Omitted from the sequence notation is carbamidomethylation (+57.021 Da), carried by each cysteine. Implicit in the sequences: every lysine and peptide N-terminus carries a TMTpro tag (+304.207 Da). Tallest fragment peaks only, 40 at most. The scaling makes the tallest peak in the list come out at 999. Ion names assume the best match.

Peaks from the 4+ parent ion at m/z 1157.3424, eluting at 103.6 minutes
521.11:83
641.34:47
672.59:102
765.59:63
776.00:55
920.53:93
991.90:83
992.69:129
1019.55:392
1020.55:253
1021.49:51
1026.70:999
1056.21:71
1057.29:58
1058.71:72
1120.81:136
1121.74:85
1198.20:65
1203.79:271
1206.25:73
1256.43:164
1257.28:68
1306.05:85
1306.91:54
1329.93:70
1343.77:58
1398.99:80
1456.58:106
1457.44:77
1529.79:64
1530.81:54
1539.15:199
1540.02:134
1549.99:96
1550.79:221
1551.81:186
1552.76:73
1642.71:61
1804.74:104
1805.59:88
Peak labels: 641.34 (y5); 1550.79 (y14); 776.00 (y14(2+)); 1056.21 (y16(2+) +QK); 1120.81 (y17(2+) +E); 1256.43 (y20(2+) +TVA); 1306.05 (y21(2+) +V); 1398.99 (y23(2+) +GE); 1456.58 (y24(2+) +D); 1642.71 (y27(2+) +WSV); 1804.74 (y30(2+) +PNL); 920.53 (b6); 1019.55 (b7 +V); 1343.77 (b10 +PNL); 672.59 (b10(2+)); 1529.79 (b11 +W); 1058.71 (b17(2+)); 1539.15 (b23(2+)); 1020.55 (b7 isotope); 1530.81 (b11 isotope); 1551.81 (y14 isotope)
Top hit: EGQTAEVPNLWSVDGEVTVAEQKPGEIAEELASSYER
Estimated probability: 90%
Alternative assignments: none close
Mods: only the fixed ones | Molecular formula: C189[13C]14H319N47[15N]4O71 | Matched intensity: 50% | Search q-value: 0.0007 | Organism: Homo sapiens | Precursor neutral mass: 4625.340 Da

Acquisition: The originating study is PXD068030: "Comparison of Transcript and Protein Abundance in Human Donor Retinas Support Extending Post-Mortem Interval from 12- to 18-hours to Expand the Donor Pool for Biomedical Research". The analysed material came from Homo sapiens. Sample conditions: material: retina (macular punch inferior to fovea); mixed in multiplex: post-mortem interval 12 h and 18 h, 7 donors; fraction: high pH fraction 22% acetonitrile. Proteolysis: trypsin. Instrument: Orbitrap Eclipse (fragmentation by CID). Fragment tolerance: 0.5 m/z.